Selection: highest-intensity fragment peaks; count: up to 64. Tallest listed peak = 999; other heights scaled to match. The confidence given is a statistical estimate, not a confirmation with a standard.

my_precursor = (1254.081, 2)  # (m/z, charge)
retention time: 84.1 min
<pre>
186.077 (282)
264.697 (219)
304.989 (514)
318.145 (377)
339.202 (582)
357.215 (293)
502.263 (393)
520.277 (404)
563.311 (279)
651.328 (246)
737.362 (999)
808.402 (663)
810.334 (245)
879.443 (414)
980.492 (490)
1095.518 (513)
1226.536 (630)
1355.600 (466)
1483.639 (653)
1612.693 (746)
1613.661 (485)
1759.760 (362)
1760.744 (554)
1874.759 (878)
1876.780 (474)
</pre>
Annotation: 563.31 (y5) | 737.36 (y7 +SS) | 808.40 (y8 +A) | 879.44 (y9 +A) | 980.49 (y10 +T) | 1095.52 (y11 +D) | 1226.54 (y12 +M) | 1355.60 (y13 +E) | 1483.64 (y14 +Q) | 1612.69 (y15 +E) | 1759.76 (y16 +F) | 1874.76 (y17 +D)
Likeliest peptide: LAYVALDFEQEMDTAASSSSLEK at M+2 85%
Chemical formula: C108H169N25O41S | Matched intensity: 58% | Bonds covered: 12 of 22 | Measured neutral mass: 2506.147 Da (M+2 peak) | Stretches of unproven order: L1-L6, S19-K23

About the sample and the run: Digest: trypsin. The fragmentation method was HCD, and the measurements were made on Q Exactive HF-X.